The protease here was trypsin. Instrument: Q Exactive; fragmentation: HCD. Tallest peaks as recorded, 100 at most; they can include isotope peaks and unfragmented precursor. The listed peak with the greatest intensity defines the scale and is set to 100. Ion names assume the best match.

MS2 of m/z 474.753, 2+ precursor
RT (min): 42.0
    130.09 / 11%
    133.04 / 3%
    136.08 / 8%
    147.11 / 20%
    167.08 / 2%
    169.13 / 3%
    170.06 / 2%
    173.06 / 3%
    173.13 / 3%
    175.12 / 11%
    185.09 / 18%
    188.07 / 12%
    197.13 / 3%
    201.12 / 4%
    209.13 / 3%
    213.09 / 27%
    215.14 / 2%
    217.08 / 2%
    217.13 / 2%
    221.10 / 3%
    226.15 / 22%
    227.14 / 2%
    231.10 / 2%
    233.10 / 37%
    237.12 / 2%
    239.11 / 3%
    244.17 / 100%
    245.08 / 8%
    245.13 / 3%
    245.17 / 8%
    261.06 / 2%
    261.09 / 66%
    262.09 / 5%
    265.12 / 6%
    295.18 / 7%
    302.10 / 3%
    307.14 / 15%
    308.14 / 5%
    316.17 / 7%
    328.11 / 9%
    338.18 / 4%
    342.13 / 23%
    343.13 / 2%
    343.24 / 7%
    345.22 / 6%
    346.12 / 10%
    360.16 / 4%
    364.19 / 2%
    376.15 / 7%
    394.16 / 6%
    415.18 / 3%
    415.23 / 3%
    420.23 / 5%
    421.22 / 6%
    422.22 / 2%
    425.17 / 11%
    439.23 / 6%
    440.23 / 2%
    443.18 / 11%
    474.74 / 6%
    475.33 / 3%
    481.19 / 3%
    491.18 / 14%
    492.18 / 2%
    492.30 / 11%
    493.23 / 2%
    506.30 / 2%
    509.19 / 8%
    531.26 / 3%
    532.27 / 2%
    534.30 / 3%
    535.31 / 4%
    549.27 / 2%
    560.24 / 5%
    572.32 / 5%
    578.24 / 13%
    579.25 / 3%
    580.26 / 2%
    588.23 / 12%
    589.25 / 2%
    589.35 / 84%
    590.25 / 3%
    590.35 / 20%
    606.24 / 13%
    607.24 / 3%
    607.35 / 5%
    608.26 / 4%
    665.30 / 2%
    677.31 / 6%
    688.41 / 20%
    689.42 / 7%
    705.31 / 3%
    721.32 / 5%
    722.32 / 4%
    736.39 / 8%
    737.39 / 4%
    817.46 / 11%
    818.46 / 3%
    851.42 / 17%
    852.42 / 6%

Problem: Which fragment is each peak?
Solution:
175.12	y1
233.10	a2
261.09	b2
262.09	b2 isotope
295.18	y5++
316.17	internal PFA
345.22	y3
360.16	b3
415.23	internal VPFA
492.30	y4
572.32	y5-NH3
589.35	y5
590.35	y5 isotope
688.41	y6
689.42	y6 isotope
817.46	y7
818.46	y7 isotope

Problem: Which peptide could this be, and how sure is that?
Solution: MEVPFAVR, probability 99%
Further peaks fit a co-eluting peptide: SLHTLFGDELC(+57.02)K [z=3] - y1 147.11, b2 201.12, y2 307.14, b3 338.18, y3 420.23, b4 439.23, y4 549.27, y6 721.32